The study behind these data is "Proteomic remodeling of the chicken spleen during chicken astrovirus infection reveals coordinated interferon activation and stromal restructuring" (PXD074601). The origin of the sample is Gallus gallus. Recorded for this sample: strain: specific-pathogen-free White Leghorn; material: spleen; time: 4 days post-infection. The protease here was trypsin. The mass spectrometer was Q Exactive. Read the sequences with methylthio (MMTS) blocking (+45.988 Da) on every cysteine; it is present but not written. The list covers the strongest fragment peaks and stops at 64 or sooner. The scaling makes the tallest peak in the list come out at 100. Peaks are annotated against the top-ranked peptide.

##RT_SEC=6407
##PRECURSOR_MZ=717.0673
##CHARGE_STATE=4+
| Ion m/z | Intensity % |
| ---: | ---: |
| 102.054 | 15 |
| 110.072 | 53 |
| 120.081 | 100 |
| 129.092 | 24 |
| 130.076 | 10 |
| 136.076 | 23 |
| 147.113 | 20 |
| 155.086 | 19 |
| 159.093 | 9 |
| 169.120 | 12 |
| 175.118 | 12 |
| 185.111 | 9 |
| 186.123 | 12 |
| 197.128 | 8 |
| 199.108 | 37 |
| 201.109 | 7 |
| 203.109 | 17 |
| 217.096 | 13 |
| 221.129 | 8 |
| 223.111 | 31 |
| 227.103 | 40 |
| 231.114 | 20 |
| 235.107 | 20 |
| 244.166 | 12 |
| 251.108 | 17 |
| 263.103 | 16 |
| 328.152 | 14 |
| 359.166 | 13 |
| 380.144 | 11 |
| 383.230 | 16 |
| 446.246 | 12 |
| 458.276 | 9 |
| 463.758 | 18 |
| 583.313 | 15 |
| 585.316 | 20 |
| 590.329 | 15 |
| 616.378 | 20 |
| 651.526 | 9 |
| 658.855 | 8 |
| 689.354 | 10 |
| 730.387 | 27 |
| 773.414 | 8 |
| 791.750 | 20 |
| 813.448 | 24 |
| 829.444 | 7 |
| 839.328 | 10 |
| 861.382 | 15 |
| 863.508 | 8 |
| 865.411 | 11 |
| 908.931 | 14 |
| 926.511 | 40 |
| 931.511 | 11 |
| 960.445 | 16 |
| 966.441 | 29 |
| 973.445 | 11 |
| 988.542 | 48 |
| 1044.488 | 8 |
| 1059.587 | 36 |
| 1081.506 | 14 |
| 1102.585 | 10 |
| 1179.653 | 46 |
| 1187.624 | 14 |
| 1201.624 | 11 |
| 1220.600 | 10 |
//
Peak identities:
147.113	y1 +K
583.313	y5
730.387	y6 +F
926.511	y8 +PV
463.758	y8^2
1179.653	y11 +PGV
590.329	y11^2
658.855	y12^2 +H
865.411	y15^2 +CTY
908.931	y16^2 +S
966.441	y17^2 +D
263.103	b2 +FD
235.107	a2
328.152	int PET
102.054	imm E
110.072	imm H
120.081	imm F
136.076	imm Y
Best candidate: FDPETNTEDSCTYHPGVPVFHDALK
Est. probability: 0.99
Competing matches: none
Modifications: only the fixed ones; Formula: C126H181N31O42S2; Calculated mass: 2864.2422 Da; Share of listed intensity explained: 40%; Bond coverage: 10 of 24; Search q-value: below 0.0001; Protein match: Cysteine and histidine-rich domain-containing protein 1 (CHORDC1, Q5ZML4); Residues: 14-38; Protein's organism: Gallus gallus; Order not shown by the fragments: F1-D2, P3-E8, C11-Y13, P15-V17, P18-V19, H21-L24